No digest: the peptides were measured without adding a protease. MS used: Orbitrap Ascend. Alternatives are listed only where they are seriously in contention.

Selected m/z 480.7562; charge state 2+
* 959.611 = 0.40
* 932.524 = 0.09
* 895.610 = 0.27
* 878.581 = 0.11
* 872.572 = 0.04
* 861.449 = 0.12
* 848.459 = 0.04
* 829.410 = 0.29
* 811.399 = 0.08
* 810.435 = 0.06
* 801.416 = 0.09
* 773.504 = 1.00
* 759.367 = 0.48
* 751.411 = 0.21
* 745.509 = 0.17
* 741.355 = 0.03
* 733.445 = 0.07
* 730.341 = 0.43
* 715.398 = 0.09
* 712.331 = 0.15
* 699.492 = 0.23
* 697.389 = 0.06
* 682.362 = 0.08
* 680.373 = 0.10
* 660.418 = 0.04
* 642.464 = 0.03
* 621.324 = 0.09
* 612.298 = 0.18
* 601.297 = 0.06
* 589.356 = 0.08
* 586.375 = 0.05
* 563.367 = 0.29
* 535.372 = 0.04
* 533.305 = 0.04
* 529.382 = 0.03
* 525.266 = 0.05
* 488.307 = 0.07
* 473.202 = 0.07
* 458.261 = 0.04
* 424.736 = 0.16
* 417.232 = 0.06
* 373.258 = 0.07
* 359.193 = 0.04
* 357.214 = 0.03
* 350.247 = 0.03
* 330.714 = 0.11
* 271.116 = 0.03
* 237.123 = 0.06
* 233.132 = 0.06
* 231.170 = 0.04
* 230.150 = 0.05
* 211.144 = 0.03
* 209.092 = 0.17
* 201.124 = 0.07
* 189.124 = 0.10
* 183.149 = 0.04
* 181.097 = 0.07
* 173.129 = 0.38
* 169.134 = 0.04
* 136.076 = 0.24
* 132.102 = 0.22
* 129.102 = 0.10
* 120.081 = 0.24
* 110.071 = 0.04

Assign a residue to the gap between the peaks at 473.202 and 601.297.
Delta = 128.095; match: lysine (K) (residue mass 128.095).

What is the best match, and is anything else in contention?
- (-17.03)-QPYTKEVL [0.99]

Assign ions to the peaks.
- b6, 730.341
- b7, 829.410
- Imm-Y, 136.076
- y1, 132.102
- b2, 209.092
- b6-H2O, 712.331
- a7, 801.416
- b7-H2O, 811.399
- y5, 589.356
- y4, 488.307
- b4, 473.202
- a2, 181.097
- b5, 601.297
- internal TKEV, 458.261
- internal TKE, 359.193
- y2, 231.170
- internal KEV, 357.214

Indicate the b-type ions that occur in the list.
b2, b4, b5, b6 and b7.

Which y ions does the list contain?
y1, y2, y4 and y5.